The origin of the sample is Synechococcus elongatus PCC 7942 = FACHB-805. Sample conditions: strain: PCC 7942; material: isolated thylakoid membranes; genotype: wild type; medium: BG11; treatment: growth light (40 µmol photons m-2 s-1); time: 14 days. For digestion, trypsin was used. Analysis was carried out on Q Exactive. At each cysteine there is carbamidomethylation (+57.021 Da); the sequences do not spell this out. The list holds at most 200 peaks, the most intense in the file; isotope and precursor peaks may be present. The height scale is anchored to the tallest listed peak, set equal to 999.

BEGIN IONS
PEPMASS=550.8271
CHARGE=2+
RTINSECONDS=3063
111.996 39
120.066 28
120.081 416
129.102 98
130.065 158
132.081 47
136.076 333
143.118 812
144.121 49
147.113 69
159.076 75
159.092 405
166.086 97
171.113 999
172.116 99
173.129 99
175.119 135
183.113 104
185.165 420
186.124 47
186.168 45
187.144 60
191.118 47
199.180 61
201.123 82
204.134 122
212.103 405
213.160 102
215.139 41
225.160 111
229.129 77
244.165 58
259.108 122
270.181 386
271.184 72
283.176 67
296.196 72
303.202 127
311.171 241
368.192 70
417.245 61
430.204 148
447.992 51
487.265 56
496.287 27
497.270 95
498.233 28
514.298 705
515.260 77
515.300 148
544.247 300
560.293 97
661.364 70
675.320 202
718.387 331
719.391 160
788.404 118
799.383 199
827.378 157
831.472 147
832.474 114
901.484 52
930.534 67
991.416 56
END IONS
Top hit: AVVIGFPNVGK
Confidence: 0.99
Formula: C52H85N13O13
Monoisotopic mass: 1099.6390 Da
Mass error: +0.6 ppm
Matched intensity: 62%
Organism: Synechococcus elongatus
Observed mass: 1099.640 Da
Order not fixed by the main ion series: A1-V2
Peaks accounted for: y1 (147.113), y2 (204.134), y3 (303.202), y4 (417.245), y5 (514.298), y6 (661.364), y7 (718.387), y8 (831.472), y9 (930.534), b2 (171.113), b3 (270.181), y1-18 (129.102), y2-18 (186.124), y5-17 (497.270), a2 (143.118), internal VI-28 (185.165), internal PN (212.103), internal VI (213.160), internal PNV (311.171), internal PNVG (368.192), F immonium (120.081), a2 isotope (144.121), b2 isotope (172.116), internal VI-28 isotope (186.168), b3 isotope (271.184), y5 isotope (515.300), y7 isotope (719.391), y8 isotope (832.474)